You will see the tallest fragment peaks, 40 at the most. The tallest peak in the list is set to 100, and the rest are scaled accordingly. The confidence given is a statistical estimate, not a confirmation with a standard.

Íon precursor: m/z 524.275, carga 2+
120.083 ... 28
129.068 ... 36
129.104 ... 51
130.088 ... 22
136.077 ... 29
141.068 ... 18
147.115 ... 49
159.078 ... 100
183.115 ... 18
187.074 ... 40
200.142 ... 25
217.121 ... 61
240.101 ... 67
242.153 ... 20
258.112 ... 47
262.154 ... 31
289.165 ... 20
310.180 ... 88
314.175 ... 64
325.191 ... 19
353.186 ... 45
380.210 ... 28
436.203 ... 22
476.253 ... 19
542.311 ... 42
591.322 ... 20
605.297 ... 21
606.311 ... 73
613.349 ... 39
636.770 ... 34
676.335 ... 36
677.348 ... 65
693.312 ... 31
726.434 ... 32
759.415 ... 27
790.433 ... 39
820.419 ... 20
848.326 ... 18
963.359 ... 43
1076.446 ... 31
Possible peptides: {"EQLAGLM(+15.99)GGR": "99%"}
Modified residues: oxidation on M7 | Explained intensity: 34% | Measured neutral mass: 1046.535 Da
Peak labels: 289.165 -> y3 +GGR; 436.203 -> y4 +M(+15.99); 606.311 -> y6 +GL; 677.348 -> y7 +A; 790.433 -> y8 +L; 258.112 -> b2 +EQ; 542.311 -> y6-CH4SO; 613.349 -> y7-CH4SO; 726.434 -> y8-CH4SO; 240.101 -> b2-H2O; 353.186 -> b3-H2O; 242.153 -> LAG internal

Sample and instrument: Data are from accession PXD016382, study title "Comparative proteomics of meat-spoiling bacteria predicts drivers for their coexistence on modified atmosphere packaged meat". Digestion: trypsin. Mass spectrometer: Q Exactive HF-X. Fragmentation method: HCD.